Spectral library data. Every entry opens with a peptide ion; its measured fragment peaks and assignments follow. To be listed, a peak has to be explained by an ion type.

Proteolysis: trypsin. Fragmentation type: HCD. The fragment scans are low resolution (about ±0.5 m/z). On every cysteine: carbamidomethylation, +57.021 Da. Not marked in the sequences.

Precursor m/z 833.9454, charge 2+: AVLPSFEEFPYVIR
143.19 = 0.499 "a2"
171.32 = 0.510 "b2"
288.41 = 0.209 "y2"
647.56 = 0.444 "y5"
794.52 = 0.391 "y6"
923.67 = 0.380 "y7"
1052.76 = 0.452 "y8"
1199.84 = 0.495 "y9"
1200.92 = 0.310 "y9+i"
1286.83 = 0.676 "y10"
1287.68 = 0.260 "y10+i"
1383.92 = 1.000 "y11"
1384.90 = 0.482 "y11+i"
Conf.: 99%

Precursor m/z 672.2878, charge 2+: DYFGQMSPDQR
120.15 = 0.711 "F immonium"
175.22 = 0.480 "y1"
251.21 = 1.000 "a2"
279.25 = 0.405 "b2"
303.22 = 0.400 "y2"
426.33 = 0.422 "b3"
515.40 = 0.485 "y4"
602.31 = 0.769 "y5"
733.54 = 0.412 "y6"
861.60 = 0.195 "y7"
918.55 = 0.928 "y8"
919.57 = 0.253 "y8+i"
Conf.: 99%

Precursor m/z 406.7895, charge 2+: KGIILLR
169.17 = 0.075 "b2-NH3"
175.19 = 0.232 "y1"
186.17 = 0.139 "b2"
282.28 = 0.086 "b3-NH3"
299.29 = 0.131 "b3"
383.40 = 0.077 "y3-H2O"
514.46 = 0.259 "y4"
627.52 = 0.296 "y5"
684.61 = 1.000 "y6"
685.59 = 0.182 "y6+i"
Conf.: 98%

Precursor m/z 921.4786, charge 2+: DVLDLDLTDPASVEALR
175.24 = 0.208 "y1"
187.28 = 0.149 "a2"
215.17 = 0.395 "b2"
328.29 = 0.173 "b3"
671.39 = 0.337 "b6"
842.52 = 1.000 "y8"
843.49 = 0.290 "y8+i"
957.58 = 0.429 "y9"
1171.78 = 0.140 "y11"
1286.84 = 0.235 "y12"
Conf.: 99%